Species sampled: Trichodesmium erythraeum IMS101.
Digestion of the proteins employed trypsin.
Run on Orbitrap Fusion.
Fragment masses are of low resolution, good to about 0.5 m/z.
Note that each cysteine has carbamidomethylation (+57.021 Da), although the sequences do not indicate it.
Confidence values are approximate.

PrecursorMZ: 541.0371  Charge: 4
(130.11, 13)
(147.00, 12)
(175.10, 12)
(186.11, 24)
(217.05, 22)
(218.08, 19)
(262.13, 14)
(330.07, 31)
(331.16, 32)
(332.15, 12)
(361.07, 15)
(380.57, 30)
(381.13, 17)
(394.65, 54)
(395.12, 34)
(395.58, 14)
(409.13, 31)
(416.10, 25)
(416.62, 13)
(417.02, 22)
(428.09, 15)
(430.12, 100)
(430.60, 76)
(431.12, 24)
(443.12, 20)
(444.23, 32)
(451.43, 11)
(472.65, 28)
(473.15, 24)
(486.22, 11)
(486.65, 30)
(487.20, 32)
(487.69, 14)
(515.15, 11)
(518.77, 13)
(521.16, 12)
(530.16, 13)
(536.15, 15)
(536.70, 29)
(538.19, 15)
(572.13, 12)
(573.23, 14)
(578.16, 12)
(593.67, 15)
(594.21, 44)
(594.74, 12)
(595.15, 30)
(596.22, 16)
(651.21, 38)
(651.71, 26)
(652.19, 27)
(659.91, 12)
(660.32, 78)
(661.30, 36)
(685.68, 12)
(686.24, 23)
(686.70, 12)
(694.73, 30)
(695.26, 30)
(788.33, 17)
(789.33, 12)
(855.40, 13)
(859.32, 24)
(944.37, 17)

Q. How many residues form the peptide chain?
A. 19 amino acid residues.

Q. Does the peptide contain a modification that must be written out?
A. Negative.

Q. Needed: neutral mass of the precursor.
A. A neutral mass of 2160.119 Da follows from (m/z − 1.00728) × 4.

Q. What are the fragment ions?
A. 147.00: y_1, 218.08: y_2, 331.16: y_3, 444.23: y_4, 573.23: y_5, 660.32: y_6, 788.33: b_6, 394.65: b_6++, 430.12: b_7++, 487.20: b_8++, 594.21: b_10++, 694.73: b_12++, 217.05: b_2-H2O, 651.21: b_11++ or b_5, 859.32: b_7 or b_15++, 661.30: y_6 13C

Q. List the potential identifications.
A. FSRPYHAIVDDSISEILAK (confidence 99%)